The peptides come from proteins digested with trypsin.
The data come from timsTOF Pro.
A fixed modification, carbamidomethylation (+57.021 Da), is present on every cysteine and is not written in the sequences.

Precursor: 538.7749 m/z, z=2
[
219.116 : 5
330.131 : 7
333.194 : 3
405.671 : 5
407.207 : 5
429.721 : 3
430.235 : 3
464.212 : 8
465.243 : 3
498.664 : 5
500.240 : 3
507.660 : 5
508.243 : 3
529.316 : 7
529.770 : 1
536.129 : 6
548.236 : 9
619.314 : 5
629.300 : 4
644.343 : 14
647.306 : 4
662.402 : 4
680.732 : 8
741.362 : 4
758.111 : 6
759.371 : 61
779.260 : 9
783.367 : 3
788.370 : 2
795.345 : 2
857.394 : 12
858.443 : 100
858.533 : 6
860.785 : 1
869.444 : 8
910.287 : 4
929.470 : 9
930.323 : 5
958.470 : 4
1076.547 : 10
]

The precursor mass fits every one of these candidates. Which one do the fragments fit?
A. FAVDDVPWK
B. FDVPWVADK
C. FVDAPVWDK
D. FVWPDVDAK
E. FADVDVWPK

Option: A; peptide: FAVDDVPWK. How many b and y ions does each candidate match? 11 for A, 2 for B, 3 for C, 2 for D and 9 for E.

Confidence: 0.99
Assigned peaks: 858.443 -> y(7) | 759.371 -> y(6) | 644.343 -> y(5) | 1076.547 -> parent | 929.470 -> y(8) | 548.236 -> b(5) | 330.131 -> internal VDD | 529.316 -> y(4) | 219.116 -> b(2) | 619.314 -> a(6) | 629.300 -> b(6)-H2O | 647.306 -> b(6) | 741.362 -> y(6)-H2O | 465.243 -> y(8)^2 | 333.194 -> y(2) | 429.721 -> y(7)^2 | 529.770 -> parent-H2O^2